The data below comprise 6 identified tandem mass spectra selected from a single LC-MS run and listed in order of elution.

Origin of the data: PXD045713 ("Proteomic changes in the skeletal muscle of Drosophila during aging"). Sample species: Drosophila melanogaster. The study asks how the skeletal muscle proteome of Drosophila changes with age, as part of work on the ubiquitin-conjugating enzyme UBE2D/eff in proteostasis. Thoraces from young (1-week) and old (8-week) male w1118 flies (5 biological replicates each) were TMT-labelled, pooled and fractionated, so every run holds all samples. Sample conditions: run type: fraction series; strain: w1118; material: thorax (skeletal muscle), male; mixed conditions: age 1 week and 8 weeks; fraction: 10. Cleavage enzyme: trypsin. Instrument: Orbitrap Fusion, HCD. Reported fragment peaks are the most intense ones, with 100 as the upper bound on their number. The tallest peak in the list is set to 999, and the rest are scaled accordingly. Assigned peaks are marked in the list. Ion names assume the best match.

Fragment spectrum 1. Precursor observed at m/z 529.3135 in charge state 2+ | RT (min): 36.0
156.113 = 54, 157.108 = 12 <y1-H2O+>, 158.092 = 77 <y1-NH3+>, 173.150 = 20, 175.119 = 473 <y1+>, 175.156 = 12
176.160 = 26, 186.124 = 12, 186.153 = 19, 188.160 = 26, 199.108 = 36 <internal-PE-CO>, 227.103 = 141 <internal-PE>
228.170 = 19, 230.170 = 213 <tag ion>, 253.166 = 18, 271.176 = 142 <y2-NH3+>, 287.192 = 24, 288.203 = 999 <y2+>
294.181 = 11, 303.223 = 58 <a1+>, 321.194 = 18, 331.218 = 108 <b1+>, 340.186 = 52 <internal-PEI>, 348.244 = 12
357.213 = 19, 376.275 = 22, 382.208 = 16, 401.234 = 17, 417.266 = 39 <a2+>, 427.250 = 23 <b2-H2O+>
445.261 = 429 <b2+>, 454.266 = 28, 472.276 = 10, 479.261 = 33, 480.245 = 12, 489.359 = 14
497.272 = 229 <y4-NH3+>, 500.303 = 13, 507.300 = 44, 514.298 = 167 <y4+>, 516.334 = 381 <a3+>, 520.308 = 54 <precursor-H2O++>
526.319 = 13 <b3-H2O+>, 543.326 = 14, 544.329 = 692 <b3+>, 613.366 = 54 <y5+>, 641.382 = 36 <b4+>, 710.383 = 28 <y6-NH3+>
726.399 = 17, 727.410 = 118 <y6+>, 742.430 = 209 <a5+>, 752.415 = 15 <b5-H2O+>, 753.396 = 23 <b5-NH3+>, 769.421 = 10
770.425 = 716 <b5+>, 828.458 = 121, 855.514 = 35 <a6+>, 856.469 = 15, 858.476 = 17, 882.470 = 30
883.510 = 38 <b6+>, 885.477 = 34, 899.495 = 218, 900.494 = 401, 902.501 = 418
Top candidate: (tmt)-TNVPEIR, probability 99%

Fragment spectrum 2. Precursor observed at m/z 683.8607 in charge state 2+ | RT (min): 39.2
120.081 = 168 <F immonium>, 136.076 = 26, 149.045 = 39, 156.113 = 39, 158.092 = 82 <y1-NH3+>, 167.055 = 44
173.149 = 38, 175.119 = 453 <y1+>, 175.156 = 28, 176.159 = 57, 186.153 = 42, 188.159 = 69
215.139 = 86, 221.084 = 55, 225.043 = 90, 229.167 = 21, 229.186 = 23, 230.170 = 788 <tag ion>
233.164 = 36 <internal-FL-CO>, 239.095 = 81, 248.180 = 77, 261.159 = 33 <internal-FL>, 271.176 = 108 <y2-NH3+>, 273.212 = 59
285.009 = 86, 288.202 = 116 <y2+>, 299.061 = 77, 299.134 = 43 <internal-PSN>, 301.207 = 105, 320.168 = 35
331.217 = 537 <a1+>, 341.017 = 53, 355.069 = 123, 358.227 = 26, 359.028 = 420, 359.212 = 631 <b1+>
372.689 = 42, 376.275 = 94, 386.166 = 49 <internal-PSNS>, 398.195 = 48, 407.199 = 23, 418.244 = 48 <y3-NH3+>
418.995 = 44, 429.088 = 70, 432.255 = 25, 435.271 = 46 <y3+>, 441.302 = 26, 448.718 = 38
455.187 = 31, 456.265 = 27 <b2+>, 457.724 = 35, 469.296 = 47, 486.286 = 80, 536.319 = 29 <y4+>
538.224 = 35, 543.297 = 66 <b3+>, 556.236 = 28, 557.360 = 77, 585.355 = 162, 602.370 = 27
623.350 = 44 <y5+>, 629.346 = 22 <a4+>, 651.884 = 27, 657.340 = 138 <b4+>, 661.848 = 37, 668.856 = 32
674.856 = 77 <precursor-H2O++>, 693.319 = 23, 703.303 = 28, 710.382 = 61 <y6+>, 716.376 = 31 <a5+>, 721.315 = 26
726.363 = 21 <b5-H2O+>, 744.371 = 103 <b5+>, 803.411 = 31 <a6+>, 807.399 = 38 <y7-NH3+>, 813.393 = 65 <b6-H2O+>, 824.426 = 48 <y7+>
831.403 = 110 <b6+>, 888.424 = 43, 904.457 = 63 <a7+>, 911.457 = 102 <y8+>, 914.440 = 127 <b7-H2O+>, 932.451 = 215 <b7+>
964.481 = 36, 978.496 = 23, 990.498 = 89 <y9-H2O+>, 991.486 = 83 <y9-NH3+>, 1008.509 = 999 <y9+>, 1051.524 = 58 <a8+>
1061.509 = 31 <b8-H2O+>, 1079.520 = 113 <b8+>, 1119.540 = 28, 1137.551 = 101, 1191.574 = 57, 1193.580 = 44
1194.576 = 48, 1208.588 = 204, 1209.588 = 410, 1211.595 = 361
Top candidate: (tmt)-EPSNSSTFLR, probability 99%

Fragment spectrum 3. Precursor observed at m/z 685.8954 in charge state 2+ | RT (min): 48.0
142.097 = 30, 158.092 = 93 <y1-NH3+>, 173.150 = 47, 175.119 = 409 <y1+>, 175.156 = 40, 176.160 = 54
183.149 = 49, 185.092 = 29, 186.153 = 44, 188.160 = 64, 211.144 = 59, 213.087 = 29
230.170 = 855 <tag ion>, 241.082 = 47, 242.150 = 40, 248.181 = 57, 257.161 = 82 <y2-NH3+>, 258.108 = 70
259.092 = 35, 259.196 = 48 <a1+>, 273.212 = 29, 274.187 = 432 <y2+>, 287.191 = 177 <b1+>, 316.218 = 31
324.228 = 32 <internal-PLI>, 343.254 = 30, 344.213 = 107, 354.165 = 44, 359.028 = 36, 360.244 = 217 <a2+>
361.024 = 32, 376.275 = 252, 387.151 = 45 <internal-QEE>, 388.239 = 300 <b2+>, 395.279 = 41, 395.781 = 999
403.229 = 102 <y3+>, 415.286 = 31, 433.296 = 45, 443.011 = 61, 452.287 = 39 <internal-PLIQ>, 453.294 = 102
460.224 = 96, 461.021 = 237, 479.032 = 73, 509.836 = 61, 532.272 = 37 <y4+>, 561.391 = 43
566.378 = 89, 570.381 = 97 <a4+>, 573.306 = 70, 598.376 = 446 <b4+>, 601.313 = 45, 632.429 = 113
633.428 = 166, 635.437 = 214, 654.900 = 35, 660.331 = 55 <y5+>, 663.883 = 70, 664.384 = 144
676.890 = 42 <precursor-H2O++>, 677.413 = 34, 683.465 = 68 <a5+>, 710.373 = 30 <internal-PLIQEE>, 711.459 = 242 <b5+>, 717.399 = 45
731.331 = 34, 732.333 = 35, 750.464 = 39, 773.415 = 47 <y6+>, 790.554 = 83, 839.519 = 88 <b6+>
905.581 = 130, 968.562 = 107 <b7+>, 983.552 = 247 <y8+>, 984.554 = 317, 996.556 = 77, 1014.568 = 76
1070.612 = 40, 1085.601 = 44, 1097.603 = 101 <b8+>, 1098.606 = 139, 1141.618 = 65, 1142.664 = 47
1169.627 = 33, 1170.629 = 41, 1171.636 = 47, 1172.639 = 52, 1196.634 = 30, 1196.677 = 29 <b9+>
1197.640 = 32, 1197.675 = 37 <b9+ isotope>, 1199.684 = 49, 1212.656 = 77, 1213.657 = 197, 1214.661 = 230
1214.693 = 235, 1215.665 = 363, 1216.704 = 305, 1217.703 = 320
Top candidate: (tmt)-GTPLIQEEVR, probability 99%

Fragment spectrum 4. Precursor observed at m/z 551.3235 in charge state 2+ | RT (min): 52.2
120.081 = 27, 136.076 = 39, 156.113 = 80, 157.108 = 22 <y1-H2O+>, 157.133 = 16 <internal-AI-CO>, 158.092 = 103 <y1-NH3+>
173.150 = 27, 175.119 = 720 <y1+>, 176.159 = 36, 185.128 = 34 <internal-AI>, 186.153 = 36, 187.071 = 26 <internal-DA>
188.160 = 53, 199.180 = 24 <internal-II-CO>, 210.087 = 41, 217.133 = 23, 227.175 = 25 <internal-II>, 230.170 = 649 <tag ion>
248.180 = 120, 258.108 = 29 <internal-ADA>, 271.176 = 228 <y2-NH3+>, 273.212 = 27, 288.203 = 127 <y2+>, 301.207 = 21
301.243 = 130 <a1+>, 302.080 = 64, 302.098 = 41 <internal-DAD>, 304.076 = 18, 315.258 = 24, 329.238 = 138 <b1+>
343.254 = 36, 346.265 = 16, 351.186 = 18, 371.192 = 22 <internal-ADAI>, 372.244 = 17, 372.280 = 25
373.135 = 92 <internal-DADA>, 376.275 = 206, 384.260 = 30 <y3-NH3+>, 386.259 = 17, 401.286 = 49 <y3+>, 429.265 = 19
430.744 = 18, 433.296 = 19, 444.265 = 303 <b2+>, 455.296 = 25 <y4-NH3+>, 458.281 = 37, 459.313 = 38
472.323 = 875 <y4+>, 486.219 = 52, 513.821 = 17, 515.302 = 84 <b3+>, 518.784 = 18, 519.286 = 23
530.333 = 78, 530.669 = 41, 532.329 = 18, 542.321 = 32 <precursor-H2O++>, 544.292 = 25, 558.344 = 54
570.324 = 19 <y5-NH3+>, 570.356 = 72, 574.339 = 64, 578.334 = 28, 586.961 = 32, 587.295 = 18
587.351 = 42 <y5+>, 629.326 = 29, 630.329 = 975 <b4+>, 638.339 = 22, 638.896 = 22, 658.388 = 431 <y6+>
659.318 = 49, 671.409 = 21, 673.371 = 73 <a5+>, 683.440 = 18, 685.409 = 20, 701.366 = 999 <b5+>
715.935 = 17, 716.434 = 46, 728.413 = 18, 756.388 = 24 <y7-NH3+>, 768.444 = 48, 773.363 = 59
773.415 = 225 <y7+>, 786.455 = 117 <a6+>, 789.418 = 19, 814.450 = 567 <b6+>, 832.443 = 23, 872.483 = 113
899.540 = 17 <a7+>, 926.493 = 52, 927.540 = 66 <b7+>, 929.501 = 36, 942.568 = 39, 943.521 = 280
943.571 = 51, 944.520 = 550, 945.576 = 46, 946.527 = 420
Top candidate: (tmt)-VDADAIIR, probability 90%

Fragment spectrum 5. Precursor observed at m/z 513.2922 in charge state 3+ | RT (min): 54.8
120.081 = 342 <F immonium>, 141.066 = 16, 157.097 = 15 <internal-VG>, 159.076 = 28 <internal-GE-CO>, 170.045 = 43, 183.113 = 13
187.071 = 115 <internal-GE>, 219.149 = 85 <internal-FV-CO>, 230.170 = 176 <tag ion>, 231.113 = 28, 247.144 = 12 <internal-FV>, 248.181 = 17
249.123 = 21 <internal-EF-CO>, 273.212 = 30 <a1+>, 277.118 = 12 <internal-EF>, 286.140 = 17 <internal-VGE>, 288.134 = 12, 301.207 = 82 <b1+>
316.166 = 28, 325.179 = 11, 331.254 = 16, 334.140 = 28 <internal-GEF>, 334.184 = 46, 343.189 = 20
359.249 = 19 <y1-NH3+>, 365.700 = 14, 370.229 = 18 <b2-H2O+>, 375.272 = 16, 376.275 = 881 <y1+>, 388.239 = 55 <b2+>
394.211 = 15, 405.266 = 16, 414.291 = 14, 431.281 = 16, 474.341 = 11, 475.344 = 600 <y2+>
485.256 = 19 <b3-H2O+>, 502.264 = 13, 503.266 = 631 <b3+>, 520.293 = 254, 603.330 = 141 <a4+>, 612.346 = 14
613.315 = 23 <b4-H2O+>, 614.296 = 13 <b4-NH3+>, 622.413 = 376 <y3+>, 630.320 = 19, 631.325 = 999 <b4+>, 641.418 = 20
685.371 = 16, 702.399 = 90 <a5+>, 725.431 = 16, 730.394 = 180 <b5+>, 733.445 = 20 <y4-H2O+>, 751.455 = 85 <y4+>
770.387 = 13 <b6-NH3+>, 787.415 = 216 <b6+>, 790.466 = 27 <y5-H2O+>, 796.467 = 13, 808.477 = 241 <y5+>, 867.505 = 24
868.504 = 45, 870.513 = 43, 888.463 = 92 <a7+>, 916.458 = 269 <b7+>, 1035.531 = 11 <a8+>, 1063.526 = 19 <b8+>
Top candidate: (tmt)-ASDQVGEFVK(tmt), probability 99%

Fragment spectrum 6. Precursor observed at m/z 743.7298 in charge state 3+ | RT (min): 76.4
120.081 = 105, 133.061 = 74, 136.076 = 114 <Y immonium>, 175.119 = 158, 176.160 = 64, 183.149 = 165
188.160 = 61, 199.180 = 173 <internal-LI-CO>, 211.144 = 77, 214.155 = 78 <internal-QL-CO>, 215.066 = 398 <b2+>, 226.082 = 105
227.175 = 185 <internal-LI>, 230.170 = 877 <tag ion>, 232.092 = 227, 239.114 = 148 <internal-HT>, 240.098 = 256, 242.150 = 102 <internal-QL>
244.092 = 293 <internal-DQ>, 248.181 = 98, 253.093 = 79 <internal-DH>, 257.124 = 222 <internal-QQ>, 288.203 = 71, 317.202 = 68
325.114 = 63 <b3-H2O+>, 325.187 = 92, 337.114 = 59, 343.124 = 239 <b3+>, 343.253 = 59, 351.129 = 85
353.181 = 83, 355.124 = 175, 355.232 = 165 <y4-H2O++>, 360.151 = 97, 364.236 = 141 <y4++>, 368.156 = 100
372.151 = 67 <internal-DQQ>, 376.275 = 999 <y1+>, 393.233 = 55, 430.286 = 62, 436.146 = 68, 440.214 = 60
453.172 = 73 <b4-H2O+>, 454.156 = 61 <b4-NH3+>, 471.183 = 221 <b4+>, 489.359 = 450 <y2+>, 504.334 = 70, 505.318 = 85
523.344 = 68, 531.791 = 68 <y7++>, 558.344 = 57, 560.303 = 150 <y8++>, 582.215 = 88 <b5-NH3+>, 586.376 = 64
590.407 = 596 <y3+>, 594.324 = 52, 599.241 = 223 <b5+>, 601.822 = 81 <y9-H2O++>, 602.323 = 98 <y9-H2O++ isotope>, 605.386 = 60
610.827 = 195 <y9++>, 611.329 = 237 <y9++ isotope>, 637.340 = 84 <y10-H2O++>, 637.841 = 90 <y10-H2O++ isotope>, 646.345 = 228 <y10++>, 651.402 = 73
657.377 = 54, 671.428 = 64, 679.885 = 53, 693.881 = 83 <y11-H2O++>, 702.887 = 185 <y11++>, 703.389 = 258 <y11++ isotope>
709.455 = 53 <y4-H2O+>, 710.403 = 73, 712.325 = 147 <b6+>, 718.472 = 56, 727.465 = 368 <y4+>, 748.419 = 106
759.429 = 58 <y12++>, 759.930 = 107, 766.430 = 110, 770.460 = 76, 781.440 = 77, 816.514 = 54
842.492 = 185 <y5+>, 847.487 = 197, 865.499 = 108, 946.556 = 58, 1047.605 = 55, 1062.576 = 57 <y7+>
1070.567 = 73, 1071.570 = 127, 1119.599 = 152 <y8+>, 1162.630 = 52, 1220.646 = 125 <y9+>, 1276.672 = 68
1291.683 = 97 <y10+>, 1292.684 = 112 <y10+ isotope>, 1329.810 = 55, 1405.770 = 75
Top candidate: (ac)-GDQQQLILATGGYDHTIK(tmt), probability 99%